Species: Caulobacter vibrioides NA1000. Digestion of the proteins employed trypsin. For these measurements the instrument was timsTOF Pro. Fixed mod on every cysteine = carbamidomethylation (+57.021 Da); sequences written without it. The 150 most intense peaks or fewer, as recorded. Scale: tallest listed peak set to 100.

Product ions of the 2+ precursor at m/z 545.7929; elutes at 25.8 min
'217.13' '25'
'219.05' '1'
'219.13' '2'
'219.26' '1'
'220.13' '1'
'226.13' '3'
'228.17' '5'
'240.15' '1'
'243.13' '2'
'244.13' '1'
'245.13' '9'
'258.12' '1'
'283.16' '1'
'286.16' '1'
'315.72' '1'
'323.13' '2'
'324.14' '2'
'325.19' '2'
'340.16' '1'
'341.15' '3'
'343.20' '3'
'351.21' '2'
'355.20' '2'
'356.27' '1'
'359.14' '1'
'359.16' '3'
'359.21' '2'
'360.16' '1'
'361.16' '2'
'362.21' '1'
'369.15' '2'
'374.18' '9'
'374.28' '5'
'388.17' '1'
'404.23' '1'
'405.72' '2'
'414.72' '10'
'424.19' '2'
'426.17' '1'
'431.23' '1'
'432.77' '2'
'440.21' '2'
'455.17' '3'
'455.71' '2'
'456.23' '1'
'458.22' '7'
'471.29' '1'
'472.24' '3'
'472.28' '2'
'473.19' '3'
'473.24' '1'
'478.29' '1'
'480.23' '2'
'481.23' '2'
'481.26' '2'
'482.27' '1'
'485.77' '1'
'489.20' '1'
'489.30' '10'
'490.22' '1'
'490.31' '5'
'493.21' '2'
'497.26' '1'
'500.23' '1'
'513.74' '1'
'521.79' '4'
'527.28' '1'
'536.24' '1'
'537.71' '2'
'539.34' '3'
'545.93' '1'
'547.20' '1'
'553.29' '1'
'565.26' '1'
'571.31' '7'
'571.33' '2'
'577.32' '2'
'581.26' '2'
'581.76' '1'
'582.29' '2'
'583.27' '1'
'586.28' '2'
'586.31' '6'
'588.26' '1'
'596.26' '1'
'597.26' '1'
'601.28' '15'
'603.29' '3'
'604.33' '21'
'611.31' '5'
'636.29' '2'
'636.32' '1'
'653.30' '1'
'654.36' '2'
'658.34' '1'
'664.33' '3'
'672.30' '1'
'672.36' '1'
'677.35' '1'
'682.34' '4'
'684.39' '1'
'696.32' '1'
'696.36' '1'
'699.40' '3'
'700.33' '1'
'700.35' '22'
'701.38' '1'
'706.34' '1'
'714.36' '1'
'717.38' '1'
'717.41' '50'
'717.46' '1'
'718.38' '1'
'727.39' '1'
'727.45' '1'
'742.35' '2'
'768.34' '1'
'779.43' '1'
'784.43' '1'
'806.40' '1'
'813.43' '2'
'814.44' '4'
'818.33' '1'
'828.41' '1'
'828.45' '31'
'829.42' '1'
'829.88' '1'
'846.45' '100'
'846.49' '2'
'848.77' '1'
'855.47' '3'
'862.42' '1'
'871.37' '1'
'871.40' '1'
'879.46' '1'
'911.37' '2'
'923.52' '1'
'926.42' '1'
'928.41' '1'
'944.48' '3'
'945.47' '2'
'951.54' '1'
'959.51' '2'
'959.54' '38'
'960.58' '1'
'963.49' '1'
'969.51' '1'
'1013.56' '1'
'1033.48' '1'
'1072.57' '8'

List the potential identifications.
MIELDDKVK - 0.99

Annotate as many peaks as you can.
a2: 217.13
y2-H2O: 228.17
int IE: 243.13
b2: 245.13
y6 2+: 359.21
b3: 374.18
y3: 374.28
y7-H2O 2+: 414.72
int DDKV: 458.22
y4-H2O: 471.29
int LDDK: 472.24
y4-NH3: 472.28
int ELDD: 473.19
int LDDK M+1: 473.24
y4: 489.30
y5-H2O: 586.31
y5: 604.33
y6-H2O: 699.40
y6: 717.41
y7-H2O: 828.45
y7: 846.45
b8: 944.48
y8: 959.54

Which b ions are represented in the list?
b2, b3 and b8.

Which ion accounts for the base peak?
The peak at m/z 846.45 comes from y7, that is, the last 7 residues (ELDDKVK), charge 1+.

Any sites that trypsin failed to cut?
Cleavage did not occur after K7; the total is 1.